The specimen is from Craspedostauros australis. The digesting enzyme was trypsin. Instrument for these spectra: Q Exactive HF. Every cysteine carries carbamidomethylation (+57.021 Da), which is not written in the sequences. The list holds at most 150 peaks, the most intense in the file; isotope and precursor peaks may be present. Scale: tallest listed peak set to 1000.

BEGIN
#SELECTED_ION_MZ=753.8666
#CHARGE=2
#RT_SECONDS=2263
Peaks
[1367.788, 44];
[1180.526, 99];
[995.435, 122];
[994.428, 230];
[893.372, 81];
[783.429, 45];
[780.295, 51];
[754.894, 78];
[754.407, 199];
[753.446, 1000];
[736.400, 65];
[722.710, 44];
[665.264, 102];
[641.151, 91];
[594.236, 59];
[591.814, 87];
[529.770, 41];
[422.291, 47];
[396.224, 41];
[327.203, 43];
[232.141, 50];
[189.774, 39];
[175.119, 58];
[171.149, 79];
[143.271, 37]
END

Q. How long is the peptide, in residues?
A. Residues: 14.

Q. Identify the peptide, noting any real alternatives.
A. VVQSVTIDASCDGR (prob. 0.99)

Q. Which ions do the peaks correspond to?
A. a2 at 171.149 | y1 at 175.119 | y2 at 232.141 | b3 at 327.203 | b4-18 at 396.224 | y5 at 594.236 | y6 at 665.264 | y7 at 780.295 | y8 at 893.372 | y9 at 994.428 | y9 iso1 at 995.435 | y11 at 1180.526

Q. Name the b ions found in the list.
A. b3.

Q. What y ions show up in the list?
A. y1, y2, y5, y6, y7, y8, y9 and y11.